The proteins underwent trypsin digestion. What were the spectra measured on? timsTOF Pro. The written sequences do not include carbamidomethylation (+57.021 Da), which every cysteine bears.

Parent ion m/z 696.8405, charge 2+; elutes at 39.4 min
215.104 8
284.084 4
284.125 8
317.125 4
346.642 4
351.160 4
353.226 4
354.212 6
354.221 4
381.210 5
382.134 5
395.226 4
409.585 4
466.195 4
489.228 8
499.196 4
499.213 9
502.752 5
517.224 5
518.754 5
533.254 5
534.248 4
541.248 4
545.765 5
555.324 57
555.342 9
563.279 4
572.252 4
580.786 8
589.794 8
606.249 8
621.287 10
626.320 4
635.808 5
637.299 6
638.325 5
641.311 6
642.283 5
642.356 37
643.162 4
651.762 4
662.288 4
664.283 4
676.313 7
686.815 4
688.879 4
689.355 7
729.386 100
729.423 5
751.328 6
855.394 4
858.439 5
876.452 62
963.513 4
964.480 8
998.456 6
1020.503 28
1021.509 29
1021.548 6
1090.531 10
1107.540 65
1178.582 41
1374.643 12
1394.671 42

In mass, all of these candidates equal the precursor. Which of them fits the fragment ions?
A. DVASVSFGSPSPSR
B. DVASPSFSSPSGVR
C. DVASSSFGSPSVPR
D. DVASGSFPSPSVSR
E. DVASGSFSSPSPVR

Answer: E
b and y ion matches: 5 for A, 6 for B, 8 for C, 9 for D and 12 for E.

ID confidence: very strong, 99%
Marked peaks: b2+ 215.10 | y3-NH3+ 354.21 | int(PSPV) 381.21 | a6+ 489.23 | b6-H2O+ 499.21 | b6+ 517.22 | y11-NH3++ 545.77 | y5+ 555.32 | y12-H2O++ 580.79 | y12++ 589.79 | y6+ 642.36 | b7+ 664.28 | y7+ 729.39 | b8+ 751.33 | y8-H2O+ 858.44 | y8+ 876.45 | y10+ 1020.50 | y10+ M+1 1021.51 | y11-NH3+ 1090.53 | y11+ 1107.54 | y12+ 1178.58